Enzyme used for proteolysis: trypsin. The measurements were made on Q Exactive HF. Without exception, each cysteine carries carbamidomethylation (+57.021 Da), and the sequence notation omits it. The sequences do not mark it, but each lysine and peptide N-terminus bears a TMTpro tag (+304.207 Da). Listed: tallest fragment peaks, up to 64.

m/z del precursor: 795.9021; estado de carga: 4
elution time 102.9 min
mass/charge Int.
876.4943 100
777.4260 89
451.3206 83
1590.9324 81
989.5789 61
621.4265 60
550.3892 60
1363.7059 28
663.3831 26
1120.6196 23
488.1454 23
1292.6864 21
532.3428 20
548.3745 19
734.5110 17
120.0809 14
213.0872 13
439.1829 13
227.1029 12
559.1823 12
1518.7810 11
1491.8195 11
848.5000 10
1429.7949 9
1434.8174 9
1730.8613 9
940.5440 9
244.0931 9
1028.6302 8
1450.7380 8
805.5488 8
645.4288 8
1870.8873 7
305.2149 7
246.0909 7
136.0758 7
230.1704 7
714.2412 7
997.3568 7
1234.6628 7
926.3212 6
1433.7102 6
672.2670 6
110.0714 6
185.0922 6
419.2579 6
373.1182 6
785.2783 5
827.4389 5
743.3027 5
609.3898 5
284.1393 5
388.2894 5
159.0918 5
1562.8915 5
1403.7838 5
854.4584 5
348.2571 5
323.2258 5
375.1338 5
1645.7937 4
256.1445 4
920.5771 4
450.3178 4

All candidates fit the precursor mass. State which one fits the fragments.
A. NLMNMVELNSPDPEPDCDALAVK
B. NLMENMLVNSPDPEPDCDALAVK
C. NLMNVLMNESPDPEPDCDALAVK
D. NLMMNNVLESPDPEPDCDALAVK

Candidate C.

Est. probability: 99%
What each peak is:
internal SP	185.0922
internal PD	213.0872
internal PE	227.1029
internal NE	244.0931
internal MN	246.0909
cleaved tag	305.2149
internal PDC	373.1182
internal MNE	375.1338
b1	419.2579
internal PDPE	439.1829
y1	451.3206
internal PDCD	488.1454
b2	532.3428
y2	550.3892
internal PDCDA	559.1823
y3	621.4265
b3	663.3831
internal PDCDAL	672.2670
internal PEPDCD	714.2412
y4	734.5110
b4	777.4260
y5	805.5488
a5	848.5000
b5	876.4943
y6	920.5771
b6	989.5789
b7	1120.6196
b8	1234.6628
y9	1292.6864
b9	1363.7059
b10-NH3	1433.7102
b10	1450.7380
y11	1518.7810
b12-NH3	1645.7937
y13	1730.8613
b14-H2O	1870.8873